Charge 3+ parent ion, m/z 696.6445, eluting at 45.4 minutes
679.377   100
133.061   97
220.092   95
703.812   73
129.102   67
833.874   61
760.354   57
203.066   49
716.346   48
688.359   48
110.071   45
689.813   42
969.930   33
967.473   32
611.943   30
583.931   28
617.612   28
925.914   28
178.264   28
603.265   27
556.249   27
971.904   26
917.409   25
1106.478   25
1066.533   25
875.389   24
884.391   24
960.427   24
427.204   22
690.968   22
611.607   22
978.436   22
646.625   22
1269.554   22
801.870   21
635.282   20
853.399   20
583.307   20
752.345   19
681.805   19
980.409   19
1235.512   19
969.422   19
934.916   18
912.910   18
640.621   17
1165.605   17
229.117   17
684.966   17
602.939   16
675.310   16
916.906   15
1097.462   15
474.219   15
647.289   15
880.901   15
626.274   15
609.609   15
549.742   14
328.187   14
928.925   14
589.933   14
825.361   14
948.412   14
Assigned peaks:
y1: 133.061
y2: 220.092
y10: 1106.478
y11: 1235.512
y17 2+: 980.409
b4: 474.219
b5: 603.265
b6: 716.346
b7: 853.399
b7 2+: 427.204
b9: 1097.462
b11: 1269.554
b11 2+: 635.282
b12 2+: 703.812
b13 2+: 760.354
b14 2+: 833.874
b15 2+: 884.391
b16 2+: 934.916
b17 2+: 978.436
y2-NH3: 203.066
y17-CH4SO 2+: 948.412
y17-NH3 2+: 971.904
b11-H2O 2+: 626.274
b14-NH3 2+: 825.361
b15-H2O 2+: 875.389
b16-H2O 2+: 925.914
b17-H2O 2+: 969.422
b17-NH3 2+: 969.930
prec-CH4SO 3+: 675.310
prec-NH3 3+: 690.968
immonium H: 110.071
Proposed peptides:
1. KTEDEIHEDTAHLM(+15.99)TTSN (secure)
Modified residues: oxidation on M14; Calculated monoisotopic mass: 2086.9113 Da; Precursor mass error: +0.2 ppm; Bonds covered: 14 of 17; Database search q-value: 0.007; Protein match: Shugoshin (SGO1, Q08490); Position in protein: 449-466; Protein's organism: Saccharomyces cerevisiae; Precursor neutral mass: 2086.912 Da; Peptide ends: one end was not made by the enzyme; Order not shown by the fragments: T2-D4, T10-A11

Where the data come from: Species of origin: Saccharomyces cerevisiae. Recorded for this sample: material: recombinant Sgo1 (350-590) with Ycg1 (6-932, delta 499-555)-Brn1 (384-529); treatment: BS3 crosslinking; extract: gel band, trypsin digest. Proteins were cut into peptides with trypsin. Instrument = Orbitrap Fusion Lumos.